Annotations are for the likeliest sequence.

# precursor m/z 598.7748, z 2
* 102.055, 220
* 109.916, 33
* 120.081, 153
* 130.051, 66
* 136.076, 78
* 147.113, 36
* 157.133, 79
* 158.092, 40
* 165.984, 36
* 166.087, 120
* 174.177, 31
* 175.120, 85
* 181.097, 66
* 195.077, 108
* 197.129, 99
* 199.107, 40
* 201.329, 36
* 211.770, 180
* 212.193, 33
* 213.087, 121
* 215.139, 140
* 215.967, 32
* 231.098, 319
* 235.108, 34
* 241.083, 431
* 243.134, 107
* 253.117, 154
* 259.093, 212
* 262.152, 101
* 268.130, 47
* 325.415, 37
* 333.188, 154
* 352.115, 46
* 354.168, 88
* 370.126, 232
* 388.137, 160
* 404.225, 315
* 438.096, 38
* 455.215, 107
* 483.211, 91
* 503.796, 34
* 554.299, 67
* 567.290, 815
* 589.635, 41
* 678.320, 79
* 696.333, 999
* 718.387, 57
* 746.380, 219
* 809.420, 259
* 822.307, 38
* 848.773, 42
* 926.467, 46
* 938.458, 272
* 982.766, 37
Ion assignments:
ion	m/z
y1	175.12
y2	262.15
y3	333.19
y4	404.23
y5	567.29
y6	696.33
y7	809.42
y8	938.46
b2	259.09
b3	388.14
y1-17	158.09
y6-18	678.32
b2-18	241.08
b3-18	370.13
b4-18	483.21
a1	102.06
a2	231.10
int. EI-28	215.14
int. YA	235.11
int. EI	243.13
immonium Y	136.08
Candidates:
- EEEIEYAASR (confidence 99%)
PTMs: none | Chemical formula: C50H77N13O21 | Precursor error: -0.5 ppm | Backbone bonds with an ion: 8 of 9 | From protein: Argininosuccinate synthase (argG, O34347) | Position in protein: 153-162 | Taxon: Bacillus subtilis | Neutral mass: 1195.535 Da | Order not shown by the fragments: none

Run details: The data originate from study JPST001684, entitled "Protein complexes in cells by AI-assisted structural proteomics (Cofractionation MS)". Taxon: Bacillus subtilis subsp. subtilis str. 168. Sample details: strain: 168. Cleaved with trypsin. The instrument in this experiment was Q Exactive.